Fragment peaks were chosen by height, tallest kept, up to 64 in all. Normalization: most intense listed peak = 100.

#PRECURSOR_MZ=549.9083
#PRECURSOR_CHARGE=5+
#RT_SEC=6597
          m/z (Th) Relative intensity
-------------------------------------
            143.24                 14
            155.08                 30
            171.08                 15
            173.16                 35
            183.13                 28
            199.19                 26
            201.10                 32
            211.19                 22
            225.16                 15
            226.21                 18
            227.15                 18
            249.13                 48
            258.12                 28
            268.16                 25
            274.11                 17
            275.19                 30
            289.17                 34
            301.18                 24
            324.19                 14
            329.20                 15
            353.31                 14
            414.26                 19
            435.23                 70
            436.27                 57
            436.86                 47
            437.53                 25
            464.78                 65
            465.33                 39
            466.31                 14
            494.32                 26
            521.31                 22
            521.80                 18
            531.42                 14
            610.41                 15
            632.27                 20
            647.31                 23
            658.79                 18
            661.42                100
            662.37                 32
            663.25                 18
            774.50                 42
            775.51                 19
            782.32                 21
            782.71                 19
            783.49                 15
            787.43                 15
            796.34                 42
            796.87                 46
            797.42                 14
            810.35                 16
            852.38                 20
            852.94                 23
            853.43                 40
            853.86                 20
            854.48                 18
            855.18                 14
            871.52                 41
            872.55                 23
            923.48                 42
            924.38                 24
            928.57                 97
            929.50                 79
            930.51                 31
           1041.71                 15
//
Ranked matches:
1. IYHSHVDAPKDIASGLIGPLILC[Carbamidomethyl]KK | high
Modified residues: carbamidomethylation on C23
Explained intensity: 44%
Bonds covered: 11 of 24
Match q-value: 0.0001
From protein: Ceruloplasmin (Cp, Q61147)
Measured neutral mass: 2744.505 Da
Identified fragments: 661.42: y5; 928.57: y8; 435.23: y3; 464.78: y8++; 249.13: a2; 796.87: b15++; 923.48: b8; 774.50: y6; 871.52: y7; 853.43: b16++; 662.37: y5 isotope; 275.19: y2; 924.38: b8 isotope; 872.55: y7 isotope; 521.31: y9++; 632.27: b11++ or y18+++; 852.38: b7; 414.26: b3; 775.51: y6 isotope; 787.43: b15-H2O++; 1041.71: y9

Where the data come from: Organism of origin: Mus musculus. Digestion protease: trypsin. Fragments were measured at unit resolution, so match them within 0.5 m/z.